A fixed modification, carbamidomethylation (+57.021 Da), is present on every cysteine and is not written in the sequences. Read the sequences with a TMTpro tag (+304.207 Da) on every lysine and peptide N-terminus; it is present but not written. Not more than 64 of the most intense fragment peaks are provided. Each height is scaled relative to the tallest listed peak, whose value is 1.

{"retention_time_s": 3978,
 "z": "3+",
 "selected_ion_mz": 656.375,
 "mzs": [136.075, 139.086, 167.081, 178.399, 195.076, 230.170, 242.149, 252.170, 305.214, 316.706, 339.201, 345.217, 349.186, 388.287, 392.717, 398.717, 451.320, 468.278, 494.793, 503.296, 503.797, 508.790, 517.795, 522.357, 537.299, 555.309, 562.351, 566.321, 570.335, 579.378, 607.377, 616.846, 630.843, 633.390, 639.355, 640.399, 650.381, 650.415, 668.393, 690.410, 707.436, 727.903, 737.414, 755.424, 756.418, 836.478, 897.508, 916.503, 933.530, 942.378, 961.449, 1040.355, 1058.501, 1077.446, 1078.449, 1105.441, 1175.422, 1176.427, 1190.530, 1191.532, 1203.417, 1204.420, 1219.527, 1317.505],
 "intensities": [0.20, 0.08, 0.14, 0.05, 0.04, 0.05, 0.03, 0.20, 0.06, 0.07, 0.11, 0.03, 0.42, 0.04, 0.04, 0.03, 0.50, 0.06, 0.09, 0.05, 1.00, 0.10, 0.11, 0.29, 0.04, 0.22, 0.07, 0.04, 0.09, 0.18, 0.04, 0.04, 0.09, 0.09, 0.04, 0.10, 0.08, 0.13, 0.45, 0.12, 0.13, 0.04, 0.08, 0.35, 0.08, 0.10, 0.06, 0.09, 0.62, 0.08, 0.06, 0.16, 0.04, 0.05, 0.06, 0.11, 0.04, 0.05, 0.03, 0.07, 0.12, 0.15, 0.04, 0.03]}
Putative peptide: YSISLS(-18.01)PPEQQK 0.85
Monoisotopic mass: 1966.1021 Da
Explained intensity: 44%
Cleavages seen: 9 of 11
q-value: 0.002
Neutral mass: 1966.103 Da
Residues whose order the peaks leave open: L5-P7
Fragment matches: [(451.320, "y1"), (579.378, "y2"), (707.436, "y3"), (836.478, "y4"), (933.530, "y5"), (468.278, "b1"), (555.309, "b2"), (668.393, "b3"), (755.424, "b4"), (562.351, "y2-NH3"), (690.410, "y3-NH3"), (916.503, "y5-NH3"), (537.299, "b2-H2O"), (737.414, "b4-H2O"), (640.399, "a3"), (139.086, "int S(-18.01)P-CO"), (167.081, "int S(-18.01)P"), (136.075, "imm. Y"), (305.214, "tag ion")]

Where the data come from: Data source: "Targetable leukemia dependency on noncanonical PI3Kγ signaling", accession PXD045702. The analysed material came from Homo sapiens. Sample conditions: extract: phosphopeptide enrichment (Fe-NTA). The digesting enzyme was trypsin. These are HCD spectra acquired on Orbitrap Fusion Lumos.